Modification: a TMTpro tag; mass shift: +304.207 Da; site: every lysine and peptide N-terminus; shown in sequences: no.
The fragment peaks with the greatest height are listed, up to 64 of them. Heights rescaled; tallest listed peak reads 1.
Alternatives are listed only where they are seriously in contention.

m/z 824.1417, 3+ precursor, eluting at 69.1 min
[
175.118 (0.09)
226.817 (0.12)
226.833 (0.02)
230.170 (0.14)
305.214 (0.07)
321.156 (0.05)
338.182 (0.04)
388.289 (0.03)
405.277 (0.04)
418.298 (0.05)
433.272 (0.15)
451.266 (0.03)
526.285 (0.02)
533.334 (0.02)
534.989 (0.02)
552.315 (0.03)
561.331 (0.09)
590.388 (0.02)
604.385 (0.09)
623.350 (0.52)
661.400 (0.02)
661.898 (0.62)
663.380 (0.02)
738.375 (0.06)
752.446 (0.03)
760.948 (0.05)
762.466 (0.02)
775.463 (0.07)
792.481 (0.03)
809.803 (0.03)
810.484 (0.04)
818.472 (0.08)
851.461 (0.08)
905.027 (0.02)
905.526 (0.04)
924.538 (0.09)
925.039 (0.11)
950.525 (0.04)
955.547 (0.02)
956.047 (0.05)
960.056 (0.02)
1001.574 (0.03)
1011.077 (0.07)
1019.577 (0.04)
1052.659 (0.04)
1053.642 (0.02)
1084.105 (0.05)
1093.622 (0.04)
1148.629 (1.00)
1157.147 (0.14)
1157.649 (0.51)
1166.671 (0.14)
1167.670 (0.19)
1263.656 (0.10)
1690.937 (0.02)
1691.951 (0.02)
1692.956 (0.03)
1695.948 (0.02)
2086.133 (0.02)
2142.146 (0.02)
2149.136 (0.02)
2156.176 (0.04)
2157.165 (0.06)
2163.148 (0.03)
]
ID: QQTLKDPTVLDATIYR, probability 99%
Molecular formula: C98[13C]14H186N24[15N]4O33 | Matched intensity: 66% | Backbone bonds with an ion: 14 of 15 | From protein: Uncharacterized protein (Bd2463, Q6MKD6) | Position in protein: 153-168 | Protein's organism: Bdellovibrio bacteriovorus | Neutral mass: 2469.403 Da | Residues whose order the peaks leave open: P7-T8
What each peak is: 175.118 -> y1 | 305.214 -> intact tag | 321.156 -> y2-NH3 | 338.182 -> y2 | 405.277 -> a1 | 433.272 -> b1 | 451.266 -> y3 | 526.285 -> internal PTVLD | 533.334 -> a2 | 552.315 -> y4 | 561.331 -> b2 | 604.385 -> b5++ | 623.350 -> y5 | 661.898 -> b6++ | 738.375 -> y6 | 760.948 -> b8++ | 762.466 -> internal TLKD | 775.463 -> b4 | 810.484 -> b9++ | 818.472 -> p-NH3+++ | 851.461 -> y7 | 905.027 -> y13++ | 905.526 -> y13++ isotope | 924.538 -> b11++ | 925.039 -> b11++ isotope | 950.525 -> y8 | 955.547 -> y14++ | 956.047 -> y14++ isotope | 960.056 -> b12++ | 1001.574 -> b13-H2O++ | 1019.577 -> y15++ | 1148.629 -> y10 | 1263.656 -> y11 | 1695.948 -> y12

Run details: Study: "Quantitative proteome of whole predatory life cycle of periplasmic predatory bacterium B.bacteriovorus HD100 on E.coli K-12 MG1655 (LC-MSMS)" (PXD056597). Origin (species): Bdellovibrio bacteriovorus HD100. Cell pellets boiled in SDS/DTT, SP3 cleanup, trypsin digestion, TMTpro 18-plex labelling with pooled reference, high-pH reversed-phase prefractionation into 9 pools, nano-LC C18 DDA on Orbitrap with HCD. Conditions of this sample: strain: HD100 and K-12 MG1655; material: cell pellet; genotype: wild type; medium: Ca/HEPES buffer. Peptides were produced with trypsin as the protease. MS instrument: Orbitrap Fusion Lumos.